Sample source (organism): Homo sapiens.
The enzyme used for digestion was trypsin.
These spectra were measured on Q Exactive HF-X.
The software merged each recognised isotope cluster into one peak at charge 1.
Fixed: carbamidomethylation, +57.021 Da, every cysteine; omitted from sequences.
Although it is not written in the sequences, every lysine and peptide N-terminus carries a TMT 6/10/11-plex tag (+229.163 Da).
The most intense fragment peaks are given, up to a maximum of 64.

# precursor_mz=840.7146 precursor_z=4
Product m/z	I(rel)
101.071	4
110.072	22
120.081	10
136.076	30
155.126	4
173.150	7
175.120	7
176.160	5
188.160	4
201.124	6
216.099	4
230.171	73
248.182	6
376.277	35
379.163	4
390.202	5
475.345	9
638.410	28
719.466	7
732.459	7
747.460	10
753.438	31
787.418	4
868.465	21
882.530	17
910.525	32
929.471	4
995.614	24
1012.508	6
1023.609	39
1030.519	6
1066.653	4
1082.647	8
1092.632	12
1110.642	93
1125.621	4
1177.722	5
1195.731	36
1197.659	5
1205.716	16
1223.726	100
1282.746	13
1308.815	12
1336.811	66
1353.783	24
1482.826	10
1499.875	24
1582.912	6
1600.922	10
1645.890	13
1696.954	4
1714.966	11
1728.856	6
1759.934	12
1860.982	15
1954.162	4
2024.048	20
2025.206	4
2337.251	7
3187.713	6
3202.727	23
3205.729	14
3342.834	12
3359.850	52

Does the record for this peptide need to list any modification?
No, none.

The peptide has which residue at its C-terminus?
K, lysine.

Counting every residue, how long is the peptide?
Length: 20 residues.

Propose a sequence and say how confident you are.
{"CKYISLIYTNYEAGKDDYVK": "99%"}

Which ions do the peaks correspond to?
m/z 136.076: imm Y
m/z 201.124: IS internal
m/z 216.099: TN internal
m/z 230.171: whole tag
m/z 376.277: y1
m/z 379.163: YTN internal
m/z 390.202: b1
m/z 475.345: y2
m/z 638.410: y3
m/z 719.466: a2
m/z 747.460: b2
m/z 753.438: y4
m/z 868.465: y5
m/z 882.530: a3
m/z 910.525: b3
m/z 995.614: a4
m/z 1023.609: b4
m/z 1082.647: a5
m/z 1092.632: b5-H2O
m/z 1110.642: b5
m/z 1195.731: a6
m/z 1205.716: b6-H2O
m/z 1223.726: b6
m/z 1282.746: y7
m/z 1308.815: a7
m/z 1336.811: b7
m/z 1353.783: y8
m/z 1482.826: y9
m/z 1499.875: b8
m/z 1582.912: b9-H2O
m/z 1600.922: b9
m/z 1645.890: y10
m/z 1696.954: b10-H2O
m/z 1714.966: b10
m/z 1759.934: y11
m/z 1860.982: y12
m/z 2024.048: y13
m/z 2337.251: y16
m/z 3359.850: prec